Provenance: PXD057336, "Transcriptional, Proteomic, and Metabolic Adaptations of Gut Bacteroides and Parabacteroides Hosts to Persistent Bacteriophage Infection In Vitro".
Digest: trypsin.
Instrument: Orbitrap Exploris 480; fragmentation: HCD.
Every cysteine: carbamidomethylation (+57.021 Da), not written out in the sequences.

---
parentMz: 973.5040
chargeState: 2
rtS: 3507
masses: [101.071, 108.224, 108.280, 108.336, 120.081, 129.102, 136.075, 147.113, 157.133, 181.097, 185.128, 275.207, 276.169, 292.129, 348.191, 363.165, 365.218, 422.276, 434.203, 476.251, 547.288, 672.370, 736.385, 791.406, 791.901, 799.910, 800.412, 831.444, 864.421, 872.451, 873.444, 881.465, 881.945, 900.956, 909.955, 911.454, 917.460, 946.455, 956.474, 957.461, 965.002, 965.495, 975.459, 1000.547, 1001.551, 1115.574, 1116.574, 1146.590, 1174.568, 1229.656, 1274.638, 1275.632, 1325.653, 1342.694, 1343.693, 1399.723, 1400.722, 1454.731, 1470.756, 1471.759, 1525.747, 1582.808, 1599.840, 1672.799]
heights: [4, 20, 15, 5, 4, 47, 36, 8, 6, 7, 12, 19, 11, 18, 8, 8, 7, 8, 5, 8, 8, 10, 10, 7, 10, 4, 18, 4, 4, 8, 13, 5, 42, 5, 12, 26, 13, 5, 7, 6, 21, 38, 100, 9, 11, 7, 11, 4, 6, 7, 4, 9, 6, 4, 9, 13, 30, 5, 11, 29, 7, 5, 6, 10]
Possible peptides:
1) LAYQAGNLDKAESYFKK, probability 50%
2) LAYQAGNIDKAESYFKK, probability 50%
Measured neutral mass: 1944.993 Da
Assignments under the best match: {"101.071": "imm(Q)", "120.081": "imm(F)", "129.102": "y1-H2O+", "136.075": "imm(Y)", "147.113": "y1+", "157.133": "a2+", "185.128": "b2+", "275.207": "y2+", "348.191": "b3+", "363.165": "AYQ internal", "422.276": "y3+", "434.203": "AYQA internal", "476.251": "b4+", "547.288": "b5+", "672.370": "y5+", "791.406": "y14-NH3++", "791.901": "y14-NH3++ isotope", "799.910": "y14++", "872.451": "y7+", "946.455": "b9+", "1000.547": "y8+", "1115.574": "y9+", "1274.638": "b12+", "1342.694": "y11+", "1399.723": "y12+", "1470.756": "y13+"}